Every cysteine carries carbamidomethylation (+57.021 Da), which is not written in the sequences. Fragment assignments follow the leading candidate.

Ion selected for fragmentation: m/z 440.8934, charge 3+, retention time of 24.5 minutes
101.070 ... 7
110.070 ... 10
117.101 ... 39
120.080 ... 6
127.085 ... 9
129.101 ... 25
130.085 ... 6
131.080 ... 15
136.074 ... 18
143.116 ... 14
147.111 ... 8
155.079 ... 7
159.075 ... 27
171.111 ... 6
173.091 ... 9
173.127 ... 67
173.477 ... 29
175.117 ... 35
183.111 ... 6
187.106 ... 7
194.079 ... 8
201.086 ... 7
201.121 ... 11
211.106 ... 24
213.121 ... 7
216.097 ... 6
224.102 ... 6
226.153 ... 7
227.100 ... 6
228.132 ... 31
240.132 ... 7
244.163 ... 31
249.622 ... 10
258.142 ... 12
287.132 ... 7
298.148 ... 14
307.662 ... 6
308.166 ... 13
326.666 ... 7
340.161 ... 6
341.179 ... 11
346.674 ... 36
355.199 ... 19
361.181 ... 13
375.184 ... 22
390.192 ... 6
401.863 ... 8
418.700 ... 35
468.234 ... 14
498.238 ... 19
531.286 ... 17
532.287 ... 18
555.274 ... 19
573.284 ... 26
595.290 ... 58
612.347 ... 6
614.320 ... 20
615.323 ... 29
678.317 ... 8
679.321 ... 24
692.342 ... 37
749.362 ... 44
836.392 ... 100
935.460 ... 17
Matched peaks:
y(1)+ +R: 175.12
y(3)+ +AD: 361.18
y(4)+ +H: 498.24
y(4)++: 249.62
y(5)+ +P: 595.29
y(5)++: 298.15
y(6)+ +P: 692.34
y(6)++: 346.67
y(7)+ +G: 749.36
y(7)++: 375.18
y(8)+ +S: 836.39
y(8)++: 418.70
y(9)+ +V: 935.46
y(9)++: 468.23
b(2)+ +VQ: 228.13
b(2)-NH3+: 211.11
b(6)-NH3+: 555.27
int GP-CO: 127.09
int SA-CO: 131.08
int AV-CO: 143.12
int GP: 155.08
int SA: 159.08
int AV: 171.11
int VS: 187.11
int QS: 216.10
int SAV-H2O: 240.13
int SAV: 258.14
int QSA: 287.13
int VSGP: 341.18
Q immonium: 101.07
H immonium: 110.07
Peptide: VQSAVSGPPHADR
Certainty: 0.99
Modifications: none; Molecular formula: C55H89N19O19; Calculated monoisotopic mass: 1319.6582 Da; Error: +0.1 ppm; Share of listed intensity explained: 57%; Precursor neutral mass: 1319.658 Da; Residues whose order the peaks leave open: V1-Q2, S3-A4, A11-D12

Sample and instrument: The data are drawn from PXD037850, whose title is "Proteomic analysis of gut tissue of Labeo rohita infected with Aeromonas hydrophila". The sample analysed here came from Labeo rohita. Proteins were cut into peptides with trypsin. The instrument in this experiment was Orbitrap Fusion; ions were fragmented by HCD.